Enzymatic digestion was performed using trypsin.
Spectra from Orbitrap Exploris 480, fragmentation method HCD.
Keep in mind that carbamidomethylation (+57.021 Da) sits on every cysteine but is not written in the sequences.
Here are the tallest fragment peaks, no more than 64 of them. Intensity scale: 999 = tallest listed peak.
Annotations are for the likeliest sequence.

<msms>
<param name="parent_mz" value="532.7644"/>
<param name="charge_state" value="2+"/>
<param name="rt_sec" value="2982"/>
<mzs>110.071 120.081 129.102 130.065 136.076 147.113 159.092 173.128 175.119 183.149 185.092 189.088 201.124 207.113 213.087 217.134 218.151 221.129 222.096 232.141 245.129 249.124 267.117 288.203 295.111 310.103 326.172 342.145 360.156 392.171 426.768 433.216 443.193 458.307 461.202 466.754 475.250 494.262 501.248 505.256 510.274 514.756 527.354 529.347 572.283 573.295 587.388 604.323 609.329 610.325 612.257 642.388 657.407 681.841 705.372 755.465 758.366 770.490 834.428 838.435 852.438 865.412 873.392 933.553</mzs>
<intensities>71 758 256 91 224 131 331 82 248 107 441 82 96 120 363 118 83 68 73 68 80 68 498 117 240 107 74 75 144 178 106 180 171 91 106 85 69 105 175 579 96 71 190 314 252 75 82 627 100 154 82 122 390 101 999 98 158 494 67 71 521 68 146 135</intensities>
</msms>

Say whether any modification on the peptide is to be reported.
Nope.

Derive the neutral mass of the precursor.
Multiplying (m/z − 1.00728) by 2 gives a neutral mass of 1063.514 Da.

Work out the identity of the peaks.
705.372 -> y(6), 120.081 -> imm(F), 604.323 -> y(5), 505.256 -> y(4), 852.438 -> y(7), 185.092 -> a(2), 213.087 -> b(2), 175.119 -> y(1), 392.171 -> y(3), 443.193 -> b(4)-H2O, 360.156 -> b(3), 217.134 -> internal PF-CO, 461.202 -> b(4), 201.124 -> internal TV, 173.128 -> internal TV-CO, 245.129 -> internal PF, 342.145 -> b(3)-H2O, 475.250 -> y(8)++, 249.124 -> internal FT, 232.141 -> y(2), 221.129 -> internal FT-CO, 834.428 -> y(7)-H2O

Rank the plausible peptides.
{"DPFTVICGR": "99%"}
Looks chimeric with: MYLQAAIVR (2+), giving 295.111 -> b(2), 458.307 -> y(4), 529.347 -> y(5), 657.407 -> y(6), 770.490 -> y(7), 933.553 -> y(8)